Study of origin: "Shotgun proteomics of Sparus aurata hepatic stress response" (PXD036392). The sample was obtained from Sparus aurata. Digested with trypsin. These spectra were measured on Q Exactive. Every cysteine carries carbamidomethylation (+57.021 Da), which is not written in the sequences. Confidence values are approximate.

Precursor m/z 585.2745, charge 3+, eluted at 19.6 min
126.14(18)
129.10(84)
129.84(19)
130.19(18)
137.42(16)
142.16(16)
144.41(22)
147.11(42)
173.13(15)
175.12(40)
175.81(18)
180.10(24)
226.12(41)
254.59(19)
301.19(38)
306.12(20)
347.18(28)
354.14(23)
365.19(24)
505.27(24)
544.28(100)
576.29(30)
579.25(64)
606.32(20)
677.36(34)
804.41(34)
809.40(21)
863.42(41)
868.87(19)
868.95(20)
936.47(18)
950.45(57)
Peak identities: 175.12 y1 +R; 505.27 y5; 606.32 y6 +T; 677.36 y7 +A; 863.42 y9 +GE; 950.45 y10 +S; 354.14 b3 +HSE; 579.25 b5 +PQ
Rank 1: HSEPQPQSGEATAATSR (0.99)
Mods: none
Mass error: -0.6 ppm
From protein: Glycosylated lysosomal membrane protein (glmp, A0A671UIY0)
Protein positions: 290-306
Organism: Sparus aurata
Order not shown by the fragments: H1-E3, P4-Q5, P6-Q7, G9-E10, A13-S16